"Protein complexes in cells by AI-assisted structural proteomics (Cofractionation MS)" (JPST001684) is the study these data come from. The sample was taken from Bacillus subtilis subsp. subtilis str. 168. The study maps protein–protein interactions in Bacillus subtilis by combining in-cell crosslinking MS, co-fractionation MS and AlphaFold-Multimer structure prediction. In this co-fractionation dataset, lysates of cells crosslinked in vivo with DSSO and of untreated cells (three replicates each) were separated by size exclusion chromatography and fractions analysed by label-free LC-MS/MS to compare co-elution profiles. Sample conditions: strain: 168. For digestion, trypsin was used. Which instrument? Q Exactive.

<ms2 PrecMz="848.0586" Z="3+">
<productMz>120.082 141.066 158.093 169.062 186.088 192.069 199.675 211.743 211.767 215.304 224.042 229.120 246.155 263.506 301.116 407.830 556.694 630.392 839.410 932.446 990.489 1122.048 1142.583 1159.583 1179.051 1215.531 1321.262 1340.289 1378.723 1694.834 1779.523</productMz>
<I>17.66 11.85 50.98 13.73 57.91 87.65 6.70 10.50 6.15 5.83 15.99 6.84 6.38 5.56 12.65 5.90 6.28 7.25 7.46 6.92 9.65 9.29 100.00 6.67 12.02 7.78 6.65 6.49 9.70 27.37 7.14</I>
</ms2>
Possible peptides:
  NADFDGDQMAVHVPLSAEAQAEAR | good, 90%
Elemental formula: C106H164N32O39S
Precursor error: -0.6 ppm
Bond coverage: 7 of 23
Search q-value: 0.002
Taxon: Bacillus subtilis
Observed mass: 2541.154 Da
Marked peaks: y2 at 246.155; y9 at 932.446; y11 at 1142.583; y13 at 1378.723; y19²⁺ at 990.489; y22²⁺ at 1179.051; b2 at 186.088; b3 at 301.116; b2-NH3 at 169.062; a2 at 158.093; Imm-F at 120.082